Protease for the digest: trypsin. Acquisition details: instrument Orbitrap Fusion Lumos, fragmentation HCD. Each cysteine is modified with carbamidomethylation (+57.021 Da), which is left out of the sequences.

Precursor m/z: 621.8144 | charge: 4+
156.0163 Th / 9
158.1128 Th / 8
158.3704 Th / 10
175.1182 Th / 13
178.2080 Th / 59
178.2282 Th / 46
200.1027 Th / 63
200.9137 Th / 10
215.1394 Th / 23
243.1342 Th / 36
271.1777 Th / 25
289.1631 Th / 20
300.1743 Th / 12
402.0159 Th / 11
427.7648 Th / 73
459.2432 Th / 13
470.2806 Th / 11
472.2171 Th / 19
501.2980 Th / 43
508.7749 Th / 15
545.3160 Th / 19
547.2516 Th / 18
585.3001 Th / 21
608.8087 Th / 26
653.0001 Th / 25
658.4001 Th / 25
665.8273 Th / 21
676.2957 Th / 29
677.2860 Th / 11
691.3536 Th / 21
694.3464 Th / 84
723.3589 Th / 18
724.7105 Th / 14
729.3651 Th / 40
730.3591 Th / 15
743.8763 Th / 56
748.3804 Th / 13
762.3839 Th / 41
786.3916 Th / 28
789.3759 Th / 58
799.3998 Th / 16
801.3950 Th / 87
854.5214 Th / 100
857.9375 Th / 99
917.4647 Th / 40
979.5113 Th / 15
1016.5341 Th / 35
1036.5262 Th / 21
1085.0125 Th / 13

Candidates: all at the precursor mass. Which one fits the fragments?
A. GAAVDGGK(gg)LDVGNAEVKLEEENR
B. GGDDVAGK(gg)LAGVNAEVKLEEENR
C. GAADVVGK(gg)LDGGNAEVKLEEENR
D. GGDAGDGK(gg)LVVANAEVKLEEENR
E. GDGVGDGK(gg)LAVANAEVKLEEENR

GAAVDGGK(gg)LDVGNAEVKLEEENR, labeled A. How many b and y ions does each candidate match? 19 for A, 12 for B, 14 for C, 11 for D and 12 for E.

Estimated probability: 0.99
Identified fragments: y1 = 175.1182; b3 = 200.1027; LE-CO internal = 215.1394; LE internal = 243.1342; y2 = 289.1631; y7++ = 459.2432; DGGK(gg) internal = 472.2171; y8++ = 508.7749; y4 = 547.2516; y10++ = 608.8087; y16+++ = 653.0001; y11++ = 665.8273; y5 = 676.2957; y12++ = 694.3464; y19+++ = 729.3651; y13++ = 743.8763; y20+++ = 762.3839; y6 = 789.3759; y14++ = 801.3950; y15++ = 857.9375; y7 = 917.4647; y8 = 1016.5341; y19-NH3++ = 1085.0125